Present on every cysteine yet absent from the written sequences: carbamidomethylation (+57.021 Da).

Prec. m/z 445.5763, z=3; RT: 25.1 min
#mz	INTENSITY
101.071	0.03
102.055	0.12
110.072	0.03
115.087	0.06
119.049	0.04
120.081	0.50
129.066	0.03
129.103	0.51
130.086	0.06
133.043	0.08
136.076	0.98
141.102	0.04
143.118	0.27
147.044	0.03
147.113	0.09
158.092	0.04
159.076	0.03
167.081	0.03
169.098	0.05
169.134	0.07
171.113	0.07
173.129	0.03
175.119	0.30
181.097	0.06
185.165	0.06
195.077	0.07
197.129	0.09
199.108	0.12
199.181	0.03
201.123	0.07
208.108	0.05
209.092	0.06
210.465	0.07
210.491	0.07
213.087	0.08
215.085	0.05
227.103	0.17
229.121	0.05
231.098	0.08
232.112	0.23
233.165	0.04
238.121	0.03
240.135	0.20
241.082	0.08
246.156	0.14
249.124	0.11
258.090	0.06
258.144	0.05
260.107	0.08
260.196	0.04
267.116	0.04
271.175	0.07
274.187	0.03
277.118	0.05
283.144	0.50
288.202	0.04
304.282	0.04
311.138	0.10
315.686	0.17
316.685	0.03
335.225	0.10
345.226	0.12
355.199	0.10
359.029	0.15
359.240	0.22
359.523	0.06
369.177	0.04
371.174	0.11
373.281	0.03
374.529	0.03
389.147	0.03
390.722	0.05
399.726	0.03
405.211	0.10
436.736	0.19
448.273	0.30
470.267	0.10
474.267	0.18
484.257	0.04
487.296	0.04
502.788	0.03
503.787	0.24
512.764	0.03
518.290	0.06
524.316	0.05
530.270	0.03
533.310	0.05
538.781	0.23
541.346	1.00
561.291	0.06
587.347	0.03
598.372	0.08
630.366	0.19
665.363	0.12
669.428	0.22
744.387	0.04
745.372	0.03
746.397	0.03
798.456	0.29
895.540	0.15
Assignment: YFEPEKPVVAR (0.99)
Calculated mass: 1333.7030 Da; Cleavages seen: 7 of 10; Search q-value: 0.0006; From protein: leucine--tRNA ligase (TGGT1_292080, S7UPR1); Species: Toxoplasma gondii; Measured neutral mass: 1333.707 Da
Labelled peaks: 102.055 = Imm-E | 120.081 = Imm-F | 136.076 = Imm-Y | 143.118 = int. VA-CO | 158.092 = y1-NH3 | 169.134 = int. PV-CO | 171.113 = int. VA | 175.119 = y1 | 197.129 = int. PV | 199.108 = int. EP-CO | 209.092 = int. EP-H2O | 227.103 = int. EP | 240.135 = int. EK-H2O | 246.156 = y2 | 249.124 = int. FE-CO | 258.144 = int. EK | 271.175 = y5(2+) | 277.118 = int. FE | 283.144 = a2 | 311.138 = b2 | 335.225 = y6(2+) | 345.226 = y3 | 355.199 = int. PEK | 448.273 = y8(2+) | 503.787 = y9-H2O(2+) | 524.316 = y5-NH3 | 541.346 = y5 | 895.540 = y8

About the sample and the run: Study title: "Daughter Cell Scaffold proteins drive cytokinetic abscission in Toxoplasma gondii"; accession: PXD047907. Species sampled: Toxoplasma gondii GT1. Tachyzoite lysates immunoprecipitated with anti-HA (Protein A beads); inputs urea/trypsin digested, IPs digested with iST kit (Trypsin/LysC); nanoLC C18 90 min gradient on Q Exactive HF, DDA top20 HCD. The proteins were cleaved with trypsin.